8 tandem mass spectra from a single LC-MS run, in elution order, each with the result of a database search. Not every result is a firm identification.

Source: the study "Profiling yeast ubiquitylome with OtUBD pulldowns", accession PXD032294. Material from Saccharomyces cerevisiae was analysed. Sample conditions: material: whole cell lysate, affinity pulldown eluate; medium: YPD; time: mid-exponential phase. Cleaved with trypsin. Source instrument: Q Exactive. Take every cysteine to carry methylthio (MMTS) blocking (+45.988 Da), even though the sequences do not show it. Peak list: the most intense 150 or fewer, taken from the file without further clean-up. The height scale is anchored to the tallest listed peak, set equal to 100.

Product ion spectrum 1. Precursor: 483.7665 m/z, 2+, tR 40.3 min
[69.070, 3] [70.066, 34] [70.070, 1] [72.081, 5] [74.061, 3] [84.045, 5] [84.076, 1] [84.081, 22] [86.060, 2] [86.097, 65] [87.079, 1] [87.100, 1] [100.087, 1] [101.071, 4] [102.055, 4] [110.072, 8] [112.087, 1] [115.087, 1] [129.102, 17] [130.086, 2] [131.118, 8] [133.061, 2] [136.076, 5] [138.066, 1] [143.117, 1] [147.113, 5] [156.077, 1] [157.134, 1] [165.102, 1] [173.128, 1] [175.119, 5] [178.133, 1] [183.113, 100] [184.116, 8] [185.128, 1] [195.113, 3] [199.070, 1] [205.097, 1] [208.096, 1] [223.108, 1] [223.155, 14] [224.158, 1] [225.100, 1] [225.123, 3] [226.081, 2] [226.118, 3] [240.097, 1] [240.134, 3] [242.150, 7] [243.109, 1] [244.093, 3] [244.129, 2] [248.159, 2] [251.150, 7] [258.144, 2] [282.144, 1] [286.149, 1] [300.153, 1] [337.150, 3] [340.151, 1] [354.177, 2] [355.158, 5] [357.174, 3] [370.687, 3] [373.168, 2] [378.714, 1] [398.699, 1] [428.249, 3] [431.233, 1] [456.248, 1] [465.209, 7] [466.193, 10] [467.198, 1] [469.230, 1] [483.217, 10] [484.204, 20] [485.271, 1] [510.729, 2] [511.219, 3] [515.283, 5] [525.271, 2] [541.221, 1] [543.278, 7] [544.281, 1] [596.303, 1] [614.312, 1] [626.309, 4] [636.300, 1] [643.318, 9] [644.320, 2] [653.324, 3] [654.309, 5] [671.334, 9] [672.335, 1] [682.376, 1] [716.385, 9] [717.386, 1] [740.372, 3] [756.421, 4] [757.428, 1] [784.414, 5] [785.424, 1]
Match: unassigned

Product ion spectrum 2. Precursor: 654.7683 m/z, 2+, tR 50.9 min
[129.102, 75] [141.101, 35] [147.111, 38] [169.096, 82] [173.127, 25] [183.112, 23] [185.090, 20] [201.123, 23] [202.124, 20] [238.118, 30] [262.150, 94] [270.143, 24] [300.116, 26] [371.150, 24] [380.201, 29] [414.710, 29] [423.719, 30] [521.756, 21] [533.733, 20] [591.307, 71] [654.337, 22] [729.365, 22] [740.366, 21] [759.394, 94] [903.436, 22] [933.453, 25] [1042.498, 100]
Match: unassigned

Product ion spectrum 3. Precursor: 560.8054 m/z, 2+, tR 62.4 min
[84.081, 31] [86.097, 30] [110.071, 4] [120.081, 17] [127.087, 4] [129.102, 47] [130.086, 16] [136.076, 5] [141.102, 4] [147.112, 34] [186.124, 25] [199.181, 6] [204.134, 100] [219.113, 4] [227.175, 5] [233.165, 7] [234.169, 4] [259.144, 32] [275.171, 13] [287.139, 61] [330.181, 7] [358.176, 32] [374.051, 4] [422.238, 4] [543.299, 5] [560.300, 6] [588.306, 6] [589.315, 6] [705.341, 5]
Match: KSMQISEIGK (more likely than not, 65%)
Matched peaks: y(2) (204.134) | y(1)-H2O (129.102) | y(1) (147.112) | Imm-K-NH3 (84.081) | Imm-L/I (86.097) | y(2)-H2O (186.124) | y(1)-NH3 (130.086) | b(5) (588.306)

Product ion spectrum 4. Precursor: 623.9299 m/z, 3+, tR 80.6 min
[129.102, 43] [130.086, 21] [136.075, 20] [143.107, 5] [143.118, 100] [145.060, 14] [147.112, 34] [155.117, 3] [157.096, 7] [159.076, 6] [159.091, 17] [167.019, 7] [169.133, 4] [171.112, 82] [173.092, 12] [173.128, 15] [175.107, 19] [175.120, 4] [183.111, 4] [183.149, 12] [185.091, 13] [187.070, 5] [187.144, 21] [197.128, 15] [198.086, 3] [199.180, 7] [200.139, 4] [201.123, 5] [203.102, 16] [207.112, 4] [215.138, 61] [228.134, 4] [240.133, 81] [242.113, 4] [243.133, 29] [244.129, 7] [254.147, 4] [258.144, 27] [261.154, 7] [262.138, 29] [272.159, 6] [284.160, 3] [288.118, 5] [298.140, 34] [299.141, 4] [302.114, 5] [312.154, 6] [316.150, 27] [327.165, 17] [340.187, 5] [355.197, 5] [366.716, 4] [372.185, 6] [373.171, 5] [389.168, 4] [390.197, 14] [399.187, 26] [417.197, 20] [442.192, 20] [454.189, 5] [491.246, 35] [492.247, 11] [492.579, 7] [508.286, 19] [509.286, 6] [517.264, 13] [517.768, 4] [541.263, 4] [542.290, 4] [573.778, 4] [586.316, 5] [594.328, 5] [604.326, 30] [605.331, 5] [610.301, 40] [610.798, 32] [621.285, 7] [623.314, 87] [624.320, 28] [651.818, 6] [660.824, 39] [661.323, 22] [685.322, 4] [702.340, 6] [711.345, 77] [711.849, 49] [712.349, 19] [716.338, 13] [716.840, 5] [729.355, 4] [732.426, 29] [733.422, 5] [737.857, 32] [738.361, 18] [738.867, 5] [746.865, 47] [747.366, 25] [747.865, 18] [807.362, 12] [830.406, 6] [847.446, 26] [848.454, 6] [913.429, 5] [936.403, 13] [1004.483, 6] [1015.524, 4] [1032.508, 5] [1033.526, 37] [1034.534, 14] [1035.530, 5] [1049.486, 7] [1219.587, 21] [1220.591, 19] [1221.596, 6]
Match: none found

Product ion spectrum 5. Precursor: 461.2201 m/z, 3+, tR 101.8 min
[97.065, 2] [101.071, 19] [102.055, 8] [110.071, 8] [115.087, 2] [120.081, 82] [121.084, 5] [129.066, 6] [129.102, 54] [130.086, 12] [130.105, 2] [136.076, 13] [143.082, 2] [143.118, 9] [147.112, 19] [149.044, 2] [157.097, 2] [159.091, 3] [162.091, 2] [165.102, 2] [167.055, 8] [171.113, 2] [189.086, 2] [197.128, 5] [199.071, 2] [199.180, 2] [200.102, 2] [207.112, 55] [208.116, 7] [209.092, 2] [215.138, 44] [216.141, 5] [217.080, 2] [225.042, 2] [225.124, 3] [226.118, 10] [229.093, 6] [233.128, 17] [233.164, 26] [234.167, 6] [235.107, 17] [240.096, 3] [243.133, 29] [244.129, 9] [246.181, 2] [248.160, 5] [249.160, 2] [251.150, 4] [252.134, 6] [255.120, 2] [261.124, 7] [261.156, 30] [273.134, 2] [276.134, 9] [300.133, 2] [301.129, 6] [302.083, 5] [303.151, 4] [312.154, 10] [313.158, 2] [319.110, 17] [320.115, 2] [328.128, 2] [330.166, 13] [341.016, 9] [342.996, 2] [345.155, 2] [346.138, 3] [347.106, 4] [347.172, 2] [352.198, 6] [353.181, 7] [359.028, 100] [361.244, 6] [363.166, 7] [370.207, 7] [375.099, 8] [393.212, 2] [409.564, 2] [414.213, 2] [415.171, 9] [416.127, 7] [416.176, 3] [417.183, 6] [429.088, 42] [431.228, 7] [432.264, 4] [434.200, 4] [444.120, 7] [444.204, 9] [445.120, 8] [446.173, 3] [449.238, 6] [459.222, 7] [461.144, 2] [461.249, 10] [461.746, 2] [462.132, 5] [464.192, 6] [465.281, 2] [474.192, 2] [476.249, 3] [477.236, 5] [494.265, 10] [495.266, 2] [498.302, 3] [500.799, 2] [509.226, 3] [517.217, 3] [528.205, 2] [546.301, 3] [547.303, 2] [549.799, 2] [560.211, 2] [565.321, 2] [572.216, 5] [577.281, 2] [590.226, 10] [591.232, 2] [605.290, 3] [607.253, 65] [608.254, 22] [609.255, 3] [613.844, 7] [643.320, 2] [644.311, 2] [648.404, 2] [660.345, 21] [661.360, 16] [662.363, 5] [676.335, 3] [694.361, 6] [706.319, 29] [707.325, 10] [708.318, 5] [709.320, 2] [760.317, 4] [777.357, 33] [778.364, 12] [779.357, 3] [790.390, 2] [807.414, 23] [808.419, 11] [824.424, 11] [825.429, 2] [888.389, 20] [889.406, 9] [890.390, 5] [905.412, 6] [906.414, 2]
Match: no peptide assigned

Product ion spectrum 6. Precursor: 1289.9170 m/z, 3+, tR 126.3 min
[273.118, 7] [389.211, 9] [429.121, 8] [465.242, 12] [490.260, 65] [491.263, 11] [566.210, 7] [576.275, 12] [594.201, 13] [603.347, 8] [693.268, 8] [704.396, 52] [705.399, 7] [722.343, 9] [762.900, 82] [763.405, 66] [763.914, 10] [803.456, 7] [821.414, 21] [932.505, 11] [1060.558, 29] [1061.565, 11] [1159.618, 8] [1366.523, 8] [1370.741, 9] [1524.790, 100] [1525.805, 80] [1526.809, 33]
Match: SEDDFVGGSDEDIGNYESQGLEPGPNVQEVTITQNK (highly likely, 90%)
Error: +1.3 ppm
Explained intensity: 93%
Cleavages seen: 13 of 35
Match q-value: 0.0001
From protein: Protein LDB19 (LDB19, Q12502)
Position in protein: 714-749
Organism: Saccharomyces cerevisiae
Matched peaks: y(14) (1524.790) | y(14)(2+) (762.900) | y(14) 13C (1525.805) | y(14)(2+) 13C (763.405) | y(4) (490.260) | y(6) (704.396) | y(14) 13C2 (1526.809) | y(9) (1060.558) | b(5) (594.201) | internal PGPNV (465.242) | y(8) (932.505) | y(9) 13C (1061.565) | y(4) 13C (491.263) | y(3) (389.211) | y(12) (1370.741) | b(4)-H2O (429.121) | b(13) (1366.523) | y(10) (1159.618) | y(5) (603.347) | b(6) (693.268) | y(7) (803.456) | a(5) (566.210) | y(6) 13C (705.399) | internal SQG (273.118)

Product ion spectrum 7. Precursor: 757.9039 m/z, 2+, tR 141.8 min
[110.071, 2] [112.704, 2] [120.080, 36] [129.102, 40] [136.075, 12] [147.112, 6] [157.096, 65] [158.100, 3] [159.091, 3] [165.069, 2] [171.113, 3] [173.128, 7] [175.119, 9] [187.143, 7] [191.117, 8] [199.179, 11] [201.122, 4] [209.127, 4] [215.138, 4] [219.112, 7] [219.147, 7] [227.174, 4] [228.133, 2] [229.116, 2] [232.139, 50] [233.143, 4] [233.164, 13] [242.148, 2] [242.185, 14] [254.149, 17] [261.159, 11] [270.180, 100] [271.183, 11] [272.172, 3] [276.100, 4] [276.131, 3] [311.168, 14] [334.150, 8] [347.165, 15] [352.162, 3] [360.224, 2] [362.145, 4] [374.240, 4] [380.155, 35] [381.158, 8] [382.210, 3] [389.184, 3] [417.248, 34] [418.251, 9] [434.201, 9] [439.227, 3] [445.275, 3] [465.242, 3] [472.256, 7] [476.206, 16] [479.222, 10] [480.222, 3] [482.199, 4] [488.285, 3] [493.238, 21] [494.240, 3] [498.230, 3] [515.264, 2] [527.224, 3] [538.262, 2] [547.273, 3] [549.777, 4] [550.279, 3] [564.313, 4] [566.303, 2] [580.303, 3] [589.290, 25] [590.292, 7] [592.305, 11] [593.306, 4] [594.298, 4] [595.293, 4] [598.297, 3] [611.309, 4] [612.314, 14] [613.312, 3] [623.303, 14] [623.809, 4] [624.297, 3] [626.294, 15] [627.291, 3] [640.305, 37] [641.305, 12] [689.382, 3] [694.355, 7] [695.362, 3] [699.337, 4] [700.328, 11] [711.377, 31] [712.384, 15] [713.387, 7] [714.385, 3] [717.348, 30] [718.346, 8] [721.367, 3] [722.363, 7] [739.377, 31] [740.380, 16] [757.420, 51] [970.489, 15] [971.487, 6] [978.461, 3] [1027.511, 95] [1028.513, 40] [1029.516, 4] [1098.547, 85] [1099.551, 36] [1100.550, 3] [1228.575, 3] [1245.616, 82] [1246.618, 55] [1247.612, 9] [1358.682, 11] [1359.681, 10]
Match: none found

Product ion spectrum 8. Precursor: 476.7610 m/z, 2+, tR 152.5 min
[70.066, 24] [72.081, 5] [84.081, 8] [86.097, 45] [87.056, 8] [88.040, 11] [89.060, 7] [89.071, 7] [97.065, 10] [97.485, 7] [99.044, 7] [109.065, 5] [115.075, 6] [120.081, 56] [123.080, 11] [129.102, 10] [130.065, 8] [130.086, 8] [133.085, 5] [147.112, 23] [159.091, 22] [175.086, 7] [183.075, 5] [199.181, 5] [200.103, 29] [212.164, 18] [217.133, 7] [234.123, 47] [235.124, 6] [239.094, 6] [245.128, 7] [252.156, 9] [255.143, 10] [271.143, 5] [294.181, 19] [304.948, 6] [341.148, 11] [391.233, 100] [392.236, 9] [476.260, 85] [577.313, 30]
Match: no confident match